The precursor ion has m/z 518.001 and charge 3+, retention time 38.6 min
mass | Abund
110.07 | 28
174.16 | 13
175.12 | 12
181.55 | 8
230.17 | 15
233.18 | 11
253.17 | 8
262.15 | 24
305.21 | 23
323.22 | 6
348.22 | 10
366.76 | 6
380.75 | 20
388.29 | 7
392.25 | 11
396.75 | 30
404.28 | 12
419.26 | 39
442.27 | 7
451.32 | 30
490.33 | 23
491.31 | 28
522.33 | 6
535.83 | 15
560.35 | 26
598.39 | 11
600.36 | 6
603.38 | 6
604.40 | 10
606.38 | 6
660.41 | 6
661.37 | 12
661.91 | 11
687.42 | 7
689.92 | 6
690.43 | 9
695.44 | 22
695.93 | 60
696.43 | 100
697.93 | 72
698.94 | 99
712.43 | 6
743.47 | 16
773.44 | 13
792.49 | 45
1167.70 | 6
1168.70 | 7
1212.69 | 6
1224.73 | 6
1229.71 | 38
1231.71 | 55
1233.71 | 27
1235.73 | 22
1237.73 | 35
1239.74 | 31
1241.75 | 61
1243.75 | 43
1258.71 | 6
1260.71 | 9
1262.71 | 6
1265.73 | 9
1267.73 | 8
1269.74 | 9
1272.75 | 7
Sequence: [TMTpro]-SVIRPPFK[TMTpro]
Confidence in the match: 0.99
Lower-ranked matches: -
Molecular formula: C61[13C]14H124N14[15N]4O16; Monoisotopic mass: 1550.9794 Da; Intensity explained: 19%; Order not shown by the fragments: none
Peak identities:
451.32,y1
598.39,y2
695.44,y3
348.22,y3^2+
792.49,y4
396.75,y4^2+
392.25,b1
491.31,b2
604.40,b3
380.75,b4^2+
743.47,b4-17
305.21,whole tag

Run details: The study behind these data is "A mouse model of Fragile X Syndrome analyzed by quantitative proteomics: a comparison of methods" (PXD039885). Species: Mus musculus. The sample: material: cerebellum; tmt mix: wild type and Fmr1 knockout. The digest was prepared with trypsin. MS instrument: Orbitrap Eclipse | fragmentation: HCD.